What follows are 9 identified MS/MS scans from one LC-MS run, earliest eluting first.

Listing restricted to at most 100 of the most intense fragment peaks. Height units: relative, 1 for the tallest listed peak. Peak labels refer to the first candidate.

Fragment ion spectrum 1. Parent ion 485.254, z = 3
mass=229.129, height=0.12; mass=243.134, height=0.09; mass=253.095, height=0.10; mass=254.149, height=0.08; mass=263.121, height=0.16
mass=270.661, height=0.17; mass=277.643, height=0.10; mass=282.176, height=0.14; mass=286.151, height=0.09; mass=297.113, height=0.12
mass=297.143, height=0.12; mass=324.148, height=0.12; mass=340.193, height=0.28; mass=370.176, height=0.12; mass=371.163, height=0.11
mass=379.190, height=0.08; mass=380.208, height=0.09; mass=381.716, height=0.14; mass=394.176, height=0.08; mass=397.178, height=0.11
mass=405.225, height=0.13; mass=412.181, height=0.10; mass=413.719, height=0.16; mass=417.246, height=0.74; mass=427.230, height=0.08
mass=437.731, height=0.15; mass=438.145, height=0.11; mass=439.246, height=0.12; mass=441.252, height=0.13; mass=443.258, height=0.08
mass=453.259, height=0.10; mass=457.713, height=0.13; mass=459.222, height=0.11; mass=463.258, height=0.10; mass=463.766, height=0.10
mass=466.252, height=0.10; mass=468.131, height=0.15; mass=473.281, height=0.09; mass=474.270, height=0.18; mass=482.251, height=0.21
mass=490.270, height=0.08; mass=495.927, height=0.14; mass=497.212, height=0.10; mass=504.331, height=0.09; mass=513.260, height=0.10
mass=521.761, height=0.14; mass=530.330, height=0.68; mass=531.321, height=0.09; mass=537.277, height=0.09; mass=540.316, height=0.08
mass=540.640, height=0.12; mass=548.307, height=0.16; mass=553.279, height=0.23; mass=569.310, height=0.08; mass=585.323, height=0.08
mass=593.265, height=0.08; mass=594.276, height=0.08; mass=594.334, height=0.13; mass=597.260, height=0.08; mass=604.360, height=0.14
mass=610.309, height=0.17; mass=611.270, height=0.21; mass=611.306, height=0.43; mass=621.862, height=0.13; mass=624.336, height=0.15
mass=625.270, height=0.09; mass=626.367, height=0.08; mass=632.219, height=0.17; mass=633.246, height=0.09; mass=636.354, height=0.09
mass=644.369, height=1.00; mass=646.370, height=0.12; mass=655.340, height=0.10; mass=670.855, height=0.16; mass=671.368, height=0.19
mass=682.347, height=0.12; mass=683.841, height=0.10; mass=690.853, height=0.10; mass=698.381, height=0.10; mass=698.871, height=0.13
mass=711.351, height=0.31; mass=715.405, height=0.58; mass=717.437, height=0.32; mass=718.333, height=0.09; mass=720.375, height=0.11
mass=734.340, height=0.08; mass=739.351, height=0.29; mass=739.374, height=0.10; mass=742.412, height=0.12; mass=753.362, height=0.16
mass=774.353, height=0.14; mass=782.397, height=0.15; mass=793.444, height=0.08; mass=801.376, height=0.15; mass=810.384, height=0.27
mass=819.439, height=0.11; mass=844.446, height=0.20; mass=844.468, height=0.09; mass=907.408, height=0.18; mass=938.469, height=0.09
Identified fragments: y3 = 417.246; y4 = 530.330; y5 = 644.369; y6 = 715.405; y7 = 844.446; y13^2 = 698.871; b6 = 482.251; b7 = 610.309; b8 = 739.351; b8^2 = 370.176; b9 = 810.384; y5-H2O = 626.367; y6-NH3 = 698.381; y7-H2O^2 = 413.719; b7-NH3^2 = 297.143; b9-NH3^2 = 397.178; b10-NH3 = 907.408; a8 = 711.351; PGQE internal = 412.181; PGQEAN internal = 597.260
Candidate: GGGRPGQEANIEIR
P(correct): 0.99

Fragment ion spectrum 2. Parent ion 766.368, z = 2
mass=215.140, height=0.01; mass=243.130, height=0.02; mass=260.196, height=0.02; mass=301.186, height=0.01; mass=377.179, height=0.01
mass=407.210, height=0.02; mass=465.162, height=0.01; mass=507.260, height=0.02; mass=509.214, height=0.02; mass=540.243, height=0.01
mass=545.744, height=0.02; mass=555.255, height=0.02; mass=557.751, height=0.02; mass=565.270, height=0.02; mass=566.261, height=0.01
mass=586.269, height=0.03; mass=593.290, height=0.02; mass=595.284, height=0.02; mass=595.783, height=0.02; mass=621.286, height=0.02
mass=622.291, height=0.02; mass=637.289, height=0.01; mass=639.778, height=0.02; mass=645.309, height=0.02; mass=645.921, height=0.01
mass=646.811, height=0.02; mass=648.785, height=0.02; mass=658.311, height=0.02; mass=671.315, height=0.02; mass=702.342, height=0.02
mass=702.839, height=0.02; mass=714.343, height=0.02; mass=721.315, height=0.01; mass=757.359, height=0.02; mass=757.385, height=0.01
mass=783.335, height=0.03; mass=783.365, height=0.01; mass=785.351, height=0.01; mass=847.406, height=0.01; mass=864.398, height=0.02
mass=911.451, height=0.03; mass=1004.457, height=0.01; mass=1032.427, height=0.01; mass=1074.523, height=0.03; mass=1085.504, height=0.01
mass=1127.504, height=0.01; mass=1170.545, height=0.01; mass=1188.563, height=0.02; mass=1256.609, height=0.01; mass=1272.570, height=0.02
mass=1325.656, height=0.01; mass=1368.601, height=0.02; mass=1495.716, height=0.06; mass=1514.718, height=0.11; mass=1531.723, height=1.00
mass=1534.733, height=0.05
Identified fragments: y7 = 783.365; y8 = 911.451; y9 = 1074.523; y10 = 1188.563; y11^2 = 645.309; b2 = 243.130; b5 = 621.286; b7 = 864.398; y3-H2O = 301.186; y10-H2O = 1170.545; y10-NH3^2 = 586.269; y11-NH3 = 1272.570; b11-H2O^2 = 648.785; b12-NH3 = 1368.601; a2 = 215.140; p-H2O^2 = 757.359
Candidate: ELTNYKDSDFTAK
P(correct): 0.90

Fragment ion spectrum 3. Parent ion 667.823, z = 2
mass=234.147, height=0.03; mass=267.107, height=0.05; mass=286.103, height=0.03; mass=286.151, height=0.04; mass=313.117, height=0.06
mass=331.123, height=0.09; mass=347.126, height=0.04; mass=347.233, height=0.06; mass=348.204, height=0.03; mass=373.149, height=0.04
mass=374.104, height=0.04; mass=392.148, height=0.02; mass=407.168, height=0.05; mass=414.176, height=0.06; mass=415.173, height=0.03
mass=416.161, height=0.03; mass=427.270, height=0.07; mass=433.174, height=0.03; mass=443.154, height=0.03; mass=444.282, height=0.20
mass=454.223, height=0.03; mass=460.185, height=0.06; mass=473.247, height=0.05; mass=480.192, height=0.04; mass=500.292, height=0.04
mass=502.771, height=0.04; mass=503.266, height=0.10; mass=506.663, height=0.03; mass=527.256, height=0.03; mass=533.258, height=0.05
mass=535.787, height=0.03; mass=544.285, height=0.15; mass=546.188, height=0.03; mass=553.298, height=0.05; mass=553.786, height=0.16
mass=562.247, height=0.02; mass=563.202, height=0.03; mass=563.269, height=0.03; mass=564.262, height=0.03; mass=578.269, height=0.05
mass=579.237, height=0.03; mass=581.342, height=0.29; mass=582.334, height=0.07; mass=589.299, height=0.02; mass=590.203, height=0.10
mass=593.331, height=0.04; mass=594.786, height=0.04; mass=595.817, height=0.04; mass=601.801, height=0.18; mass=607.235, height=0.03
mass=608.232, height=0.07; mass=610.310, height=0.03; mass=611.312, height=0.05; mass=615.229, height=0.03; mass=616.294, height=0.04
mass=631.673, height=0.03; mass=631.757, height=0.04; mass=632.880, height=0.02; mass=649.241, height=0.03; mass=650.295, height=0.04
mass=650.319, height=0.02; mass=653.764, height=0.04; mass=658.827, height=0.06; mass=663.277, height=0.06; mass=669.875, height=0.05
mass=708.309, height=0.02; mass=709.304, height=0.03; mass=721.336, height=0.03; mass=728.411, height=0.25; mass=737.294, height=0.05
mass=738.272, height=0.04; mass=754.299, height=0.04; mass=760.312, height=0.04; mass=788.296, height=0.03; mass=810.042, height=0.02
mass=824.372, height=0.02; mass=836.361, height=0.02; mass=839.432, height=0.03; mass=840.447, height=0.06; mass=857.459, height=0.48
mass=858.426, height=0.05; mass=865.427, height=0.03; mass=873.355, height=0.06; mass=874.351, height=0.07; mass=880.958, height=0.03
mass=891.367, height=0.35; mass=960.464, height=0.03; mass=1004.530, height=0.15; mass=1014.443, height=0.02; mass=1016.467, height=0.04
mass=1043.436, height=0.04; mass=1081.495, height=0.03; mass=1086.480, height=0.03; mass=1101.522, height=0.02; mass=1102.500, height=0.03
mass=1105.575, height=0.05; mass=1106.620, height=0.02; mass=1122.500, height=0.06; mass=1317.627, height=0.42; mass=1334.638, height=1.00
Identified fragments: y2 = 234.147; y3 = 347.233; y4 = 444.282; y5 = 581.342; y6 = 728.411; y7 = 857.459; y8 = 1004.530; y8^2 = 502.771; y9 = 1105.575; y9^2 = 553.298; y10^2 = 610.310; b3 = 331.123; b5 = 607.235; b6 = 754.299; b7 = 891.367; b9 = 1101.522; y7-H2O = 839.432; y9-H2O^2 = 544.285; y10-NH3^2 = 601.801; b3-H2O = 313.117; b4-H2O = 460.185; b5-NH3 = 590.203; b6-NH3 = 737.294; b7-H2O = 873.355; b7-NH3 = 874.351; p-H2O^2 = 658.827; p = 1334.638; HPI internal = 348.204; EFH internal = 414.176
Candidate: DNTFEFHPISK
P(correct): 0.99

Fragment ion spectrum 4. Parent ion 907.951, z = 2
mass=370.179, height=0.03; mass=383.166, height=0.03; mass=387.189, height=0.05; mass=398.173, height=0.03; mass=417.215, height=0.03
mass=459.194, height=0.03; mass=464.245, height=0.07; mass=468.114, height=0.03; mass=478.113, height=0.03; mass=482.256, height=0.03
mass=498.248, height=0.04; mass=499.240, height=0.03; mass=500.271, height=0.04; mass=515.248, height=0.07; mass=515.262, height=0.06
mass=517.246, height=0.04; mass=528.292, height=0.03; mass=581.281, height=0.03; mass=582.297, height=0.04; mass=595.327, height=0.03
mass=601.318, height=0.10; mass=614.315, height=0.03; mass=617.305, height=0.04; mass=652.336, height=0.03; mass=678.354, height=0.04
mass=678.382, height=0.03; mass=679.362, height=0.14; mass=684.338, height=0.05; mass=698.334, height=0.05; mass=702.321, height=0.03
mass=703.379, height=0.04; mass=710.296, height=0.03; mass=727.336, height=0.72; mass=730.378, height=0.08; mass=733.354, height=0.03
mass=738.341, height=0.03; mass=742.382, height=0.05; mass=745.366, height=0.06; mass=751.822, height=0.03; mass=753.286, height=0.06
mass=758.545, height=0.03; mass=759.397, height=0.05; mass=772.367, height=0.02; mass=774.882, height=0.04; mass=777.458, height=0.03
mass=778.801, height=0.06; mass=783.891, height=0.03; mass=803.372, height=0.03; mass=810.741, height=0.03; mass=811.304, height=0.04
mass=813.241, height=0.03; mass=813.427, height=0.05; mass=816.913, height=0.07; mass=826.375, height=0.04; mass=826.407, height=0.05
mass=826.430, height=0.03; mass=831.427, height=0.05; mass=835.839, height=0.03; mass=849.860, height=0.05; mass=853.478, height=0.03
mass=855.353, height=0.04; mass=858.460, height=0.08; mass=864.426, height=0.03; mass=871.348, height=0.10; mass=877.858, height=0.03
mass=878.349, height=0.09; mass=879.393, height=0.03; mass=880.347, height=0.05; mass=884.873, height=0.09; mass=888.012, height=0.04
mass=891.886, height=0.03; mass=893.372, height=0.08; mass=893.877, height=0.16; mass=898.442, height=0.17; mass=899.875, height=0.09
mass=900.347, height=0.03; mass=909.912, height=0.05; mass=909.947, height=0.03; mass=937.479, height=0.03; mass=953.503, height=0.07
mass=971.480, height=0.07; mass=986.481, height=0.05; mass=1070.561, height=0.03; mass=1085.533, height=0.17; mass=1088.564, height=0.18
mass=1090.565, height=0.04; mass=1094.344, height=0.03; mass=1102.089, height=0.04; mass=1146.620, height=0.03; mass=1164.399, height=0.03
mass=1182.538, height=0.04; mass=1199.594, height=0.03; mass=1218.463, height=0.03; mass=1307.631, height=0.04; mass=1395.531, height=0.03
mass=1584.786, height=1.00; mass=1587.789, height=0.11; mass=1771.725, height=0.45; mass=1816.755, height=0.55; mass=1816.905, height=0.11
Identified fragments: y4 = 515.262; y6 = 727.336; y7 = 826.407; y10 = 1085.533; y15 = 1584.786; b6 = 617.305; b7 = 730.378; b8 = 831.427; b11 = 1088.564; y15-H2O^2 = 783.891; b8-H2O = 813.427; b10-H2O = 971.480; b11-H2O = 1070.561; PSTT internal = 387.189; PSTTL internal = 500.271; PSTTLT internal = 601.318
Candidate: MVPSTTLTSAVPDPQDR
P(correct): 0.90

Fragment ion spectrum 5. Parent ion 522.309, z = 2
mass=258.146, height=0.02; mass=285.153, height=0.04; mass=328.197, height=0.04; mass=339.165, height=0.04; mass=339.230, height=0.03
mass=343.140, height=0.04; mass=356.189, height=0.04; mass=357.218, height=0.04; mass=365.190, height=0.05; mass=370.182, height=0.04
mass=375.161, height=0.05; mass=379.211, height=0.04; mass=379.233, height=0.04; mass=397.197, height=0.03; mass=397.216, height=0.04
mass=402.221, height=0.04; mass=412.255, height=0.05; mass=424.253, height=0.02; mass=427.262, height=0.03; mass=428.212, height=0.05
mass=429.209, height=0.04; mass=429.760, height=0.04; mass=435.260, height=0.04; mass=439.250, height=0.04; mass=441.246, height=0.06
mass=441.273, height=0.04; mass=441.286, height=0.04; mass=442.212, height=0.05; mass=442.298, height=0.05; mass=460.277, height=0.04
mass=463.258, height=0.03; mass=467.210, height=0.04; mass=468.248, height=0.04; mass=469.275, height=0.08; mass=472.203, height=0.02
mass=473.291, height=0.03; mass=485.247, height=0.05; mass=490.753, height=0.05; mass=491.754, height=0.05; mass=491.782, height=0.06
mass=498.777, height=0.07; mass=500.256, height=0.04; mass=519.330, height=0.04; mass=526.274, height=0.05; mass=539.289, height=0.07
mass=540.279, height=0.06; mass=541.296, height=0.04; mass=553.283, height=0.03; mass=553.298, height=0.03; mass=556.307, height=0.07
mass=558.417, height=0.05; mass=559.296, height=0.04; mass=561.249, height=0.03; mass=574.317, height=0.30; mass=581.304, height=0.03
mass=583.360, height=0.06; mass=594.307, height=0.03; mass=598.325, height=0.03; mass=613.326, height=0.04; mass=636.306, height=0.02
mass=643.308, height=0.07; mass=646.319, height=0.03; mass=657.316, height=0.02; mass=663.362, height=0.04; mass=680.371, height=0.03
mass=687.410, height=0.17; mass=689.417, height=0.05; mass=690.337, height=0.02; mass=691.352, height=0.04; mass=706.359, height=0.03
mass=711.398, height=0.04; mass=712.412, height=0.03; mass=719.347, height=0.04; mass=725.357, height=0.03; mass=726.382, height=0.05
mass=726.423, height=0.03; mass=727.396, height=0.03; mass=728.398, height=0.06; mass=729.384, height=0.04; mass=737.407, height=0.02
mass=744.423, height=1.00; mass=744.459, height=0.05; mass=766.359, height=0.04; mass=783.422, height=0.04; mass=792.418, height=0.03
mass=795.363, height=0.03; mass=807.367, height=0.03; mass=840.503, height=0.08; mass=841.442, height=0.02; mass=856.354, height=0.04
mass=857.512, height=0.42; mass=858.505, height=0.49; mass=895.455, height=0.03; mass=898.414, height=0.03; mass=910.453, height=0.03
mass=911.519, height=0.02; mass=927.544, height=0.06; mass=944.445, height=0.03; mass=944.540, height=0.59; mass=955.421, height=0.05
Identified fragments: y4 = 460.277; y5 = 574.317; y6 = 687.410; y7 = 744.423; y8 = 857.512; y9 = 944.540; b4 = 357.218; y2-H2O = 258.146; y5-H2O = 556.307; y7-H2O = 726.423; y7-NH3 = 727.396; LNAL internal = 412.255; NALE internal = 428.212
Candidate: VSIGLNALEK
P(correct): 0.99

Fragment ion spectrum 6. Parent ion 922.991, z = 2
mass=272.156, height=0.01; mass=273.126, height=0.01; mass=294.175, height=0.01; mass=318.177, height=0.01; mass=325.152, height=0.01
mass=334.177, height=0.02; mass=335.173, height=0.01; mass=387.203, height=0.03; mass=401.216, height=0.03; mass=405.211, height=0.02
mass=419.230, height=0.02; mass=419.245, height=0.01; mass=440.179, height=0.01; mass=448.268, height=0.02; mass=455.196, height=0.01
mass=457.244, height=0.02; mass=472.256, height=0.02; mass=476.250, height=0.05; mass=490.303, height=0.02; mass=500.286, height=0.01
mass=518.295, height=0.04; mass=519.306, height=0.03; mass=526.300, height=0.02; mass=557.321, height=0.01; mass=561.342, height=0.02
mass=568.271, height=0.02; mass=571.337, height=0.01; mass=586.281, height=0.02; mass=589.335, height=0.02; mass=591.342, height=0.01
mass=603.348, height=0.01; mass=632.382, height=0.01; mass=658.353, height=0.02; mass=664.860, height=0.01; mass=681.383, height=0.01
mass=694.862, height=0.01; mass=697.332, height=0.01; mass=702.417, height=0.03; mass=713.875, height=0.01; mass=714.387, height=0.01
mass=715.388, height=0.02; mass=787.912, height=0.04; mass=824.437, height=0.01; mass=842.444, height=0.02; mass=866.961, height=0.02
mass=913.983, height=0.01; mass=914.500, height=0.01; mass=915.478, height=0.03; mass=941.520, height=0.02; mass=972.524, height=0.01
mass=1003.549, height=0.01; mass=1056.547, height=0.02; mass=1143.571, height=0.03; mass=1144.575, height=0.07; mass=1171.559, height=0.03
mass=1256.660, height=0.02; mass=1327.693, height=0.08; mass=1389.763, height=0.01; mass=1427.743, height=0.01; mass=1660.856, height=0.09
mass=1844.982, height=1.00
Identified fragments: y2 = 294.175; y3 = 457.244; y4 = 586.281; y5 = 714.387; y6 = 842.444; y7 = 941.520; y8 = 1056.547; y9 = 1143.571; y10 = 1256.660; y11 = 1327.693; y12^2 = 713.875; y14 = 1660.856; b3 = 272.156; b4 = 419.230; b5 = 518.295; b6 = 589.335; b7 = 702.417; b10 = 1003.549; b13^2 = 694.862; y4-H2O = 568.271; y6-H2O = 824.437; b4-H2O = 401.216; b5-H2O = 500.286; a5 = 490.303; a6 = 561.342; p-H2O^2 = 913.983; p = 1844.982; SFV internal = 334.177; ASFV internal = 405.211; EYF internal = 440.179
Candidate: LASFVAISDVQKEYFK
P(correct): 0.99

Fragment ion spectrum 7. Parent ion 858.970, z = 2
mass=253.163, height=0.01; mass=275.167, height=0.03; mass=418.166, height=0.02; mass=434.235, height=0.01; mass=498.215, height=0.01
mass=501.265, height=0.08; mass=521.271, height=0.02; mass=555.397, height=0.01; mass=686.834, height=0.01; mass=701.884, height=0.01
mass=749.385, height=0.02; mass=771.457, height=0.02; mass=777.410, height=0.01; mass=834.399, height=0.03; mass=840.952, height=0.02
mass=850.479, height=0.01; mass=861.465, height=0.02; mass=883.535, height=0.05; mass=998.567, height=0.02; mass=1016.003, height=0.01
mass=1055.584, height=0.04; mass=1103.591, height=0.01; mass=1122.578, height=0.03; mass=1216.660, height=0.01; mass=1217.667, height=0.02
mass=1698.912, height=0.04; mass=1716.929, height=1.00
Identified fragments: y2 = 275.167; y4 = 501.265; y7 = 883.535; y8 = 998.567; y9 = 1055.584; y12^2 = 701.884; b9 = 834.399; b11 = 1103.591; b12 = 1216.660; b15-NH3^2 = 777.410; p = 1716.929; b12 isotope = 1217.667
Candidate: GGLSFSLGDIRIPEQK
P(correct): 0.90

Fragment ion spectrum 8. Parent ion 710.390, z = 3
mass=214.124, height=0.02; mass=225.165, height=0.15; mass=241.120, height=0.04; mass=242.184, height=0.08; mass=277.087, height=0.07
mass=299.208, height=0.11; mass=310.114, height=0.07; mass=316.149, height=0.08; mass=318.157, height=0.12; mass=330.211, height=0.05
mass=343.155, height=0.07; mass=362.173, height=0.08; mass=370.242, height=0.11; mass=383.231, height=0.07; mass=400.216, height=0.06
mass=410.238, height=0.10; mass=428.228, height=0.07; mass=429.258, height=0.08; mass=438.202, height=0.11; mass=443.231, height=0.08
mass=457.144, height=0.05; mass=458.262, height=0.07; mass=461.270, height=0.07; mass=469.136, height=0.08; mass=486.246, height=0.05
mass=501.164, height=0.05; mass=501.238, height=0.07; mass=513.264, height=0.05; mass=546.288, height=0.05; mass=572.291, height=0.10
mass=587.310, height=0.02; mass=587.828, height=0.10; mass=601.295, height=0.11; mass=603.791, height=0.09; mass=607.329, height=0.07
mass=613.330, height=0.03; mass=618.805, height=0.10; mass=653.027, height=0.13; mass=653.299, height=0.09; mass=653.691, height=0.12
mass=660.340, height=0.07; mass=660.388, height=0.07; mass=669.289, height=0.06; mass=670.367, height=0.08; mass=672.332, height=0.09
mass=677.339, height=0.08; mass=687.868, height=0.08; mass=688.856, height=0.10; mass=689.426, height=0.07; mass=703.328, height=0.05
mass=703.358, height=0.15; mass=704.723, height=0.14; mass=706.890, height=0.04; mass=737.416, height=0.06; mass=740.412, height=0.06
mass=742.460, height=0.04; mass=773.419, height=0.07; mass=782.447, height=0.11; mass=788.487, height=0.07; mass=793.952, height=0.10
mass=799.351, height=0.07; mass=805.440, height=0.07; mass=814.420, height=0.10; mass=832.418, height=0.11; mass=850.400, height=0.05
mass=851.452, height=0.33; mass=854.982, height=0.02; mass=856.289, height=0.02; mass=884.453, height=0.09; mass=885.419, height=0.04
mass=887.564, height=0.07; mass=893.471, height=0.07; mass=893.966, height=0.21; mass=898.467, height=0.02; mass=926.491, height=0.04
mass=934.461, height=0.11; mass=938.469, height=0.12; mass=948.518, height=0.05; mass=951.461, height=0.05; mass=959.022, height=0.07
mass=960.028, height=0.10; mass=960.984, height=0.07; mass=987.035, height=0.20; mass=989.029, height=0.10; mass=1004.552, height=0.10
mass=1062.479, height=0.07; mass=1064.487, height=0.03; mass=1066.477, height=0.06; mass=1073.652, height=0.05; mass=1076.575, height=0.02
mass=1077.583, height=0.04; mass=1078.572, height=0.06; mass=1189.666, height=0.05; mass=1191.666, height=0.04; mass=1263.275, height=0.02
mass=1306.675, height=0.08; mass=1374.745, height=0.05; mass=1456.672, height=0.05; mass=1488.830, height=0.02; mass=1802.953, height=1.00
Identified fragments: y4 = 461.270; y6 = 677.339; y7 = 805.440; y10 = 1076.575; y11 = 1189.666; y13 = 1374.745; y13^2 = 687.868; y15^2 = 793.952; y16^2 = 851.452; y17 = 1802.953; y19^2 = 987.035; y17-NH3^2 = 893.471; b5-H2O = 410.238; b8-H2O = 737.416; b14-H2O = 1306.675; b19-H2O^2 = 926.491; p-NH3^3 = 704.723; TDV internal = 316.149
Candidate: GVGLTDVINAIEAAKTDSNIK
P(correct): 0.99

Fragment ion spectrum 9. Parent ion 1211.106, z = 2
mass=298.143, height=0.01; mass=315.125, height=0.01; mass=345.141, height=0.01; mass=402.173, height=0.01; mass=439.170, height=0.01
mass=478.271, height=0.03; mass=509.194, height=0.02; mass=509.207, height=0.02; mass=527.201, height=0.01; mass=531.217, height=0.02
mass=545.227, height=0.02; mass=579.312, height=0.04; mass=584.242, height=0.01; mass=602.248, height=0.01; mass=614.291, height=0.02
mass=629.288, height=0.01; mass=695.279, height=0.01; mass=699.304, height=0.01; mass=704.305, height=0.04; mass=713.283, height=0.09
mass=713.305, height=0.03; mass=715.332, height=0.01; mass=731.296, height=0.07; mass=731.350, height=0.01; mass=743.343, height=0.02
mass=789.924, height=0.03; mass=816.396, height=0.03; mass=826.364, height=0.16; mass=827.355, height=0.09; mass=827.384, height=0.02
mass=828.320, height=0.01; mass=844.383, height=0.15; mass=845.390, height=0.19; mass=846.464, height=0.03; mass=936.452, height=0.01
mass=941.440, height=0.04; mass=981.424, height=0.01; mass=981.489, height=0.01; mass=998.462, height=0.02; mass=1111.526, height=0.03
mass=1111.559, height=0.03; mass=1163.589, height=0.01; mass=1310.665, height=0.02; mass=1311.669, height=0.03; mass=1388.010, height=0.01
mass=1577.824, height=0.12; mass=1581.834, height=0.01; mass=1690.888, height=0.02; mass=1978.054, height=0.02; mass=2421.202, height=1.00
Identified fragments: y4 = 478.271; y5 = 579.312; y8 = 936.452; y10 = 1163.589; y11 = 1310.665; y14 = 1577.824; y15 = 1690.888; y17 = 1978.054; b5 = 545.227; b6 = 731.296; b7 = 844.383; b8 = 941.440; b9 = 998.462; b10 = 1111.526; b5-H2O = 527.201; b6-H2O = 713.283; b7-H2O = 826.364; b7-NH3 = 827.355; b9-NH3 = 981.424; p = 2421.202; ENT internal = 345.141; ENTW internal = 531.217; y11 isotope = 1311.669
Candidate: EAENTWLPGIFVQDEITFSPK
P(correct): 0.99

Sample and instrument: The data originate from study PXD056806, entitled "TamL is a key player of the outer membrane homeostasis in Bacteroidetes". Sample: Flavobacterium johnsoniae. Sample details: medium: CYE medium. Protein digestion was performed with trypsin. The instrument in this experiment was timsTOF Pro.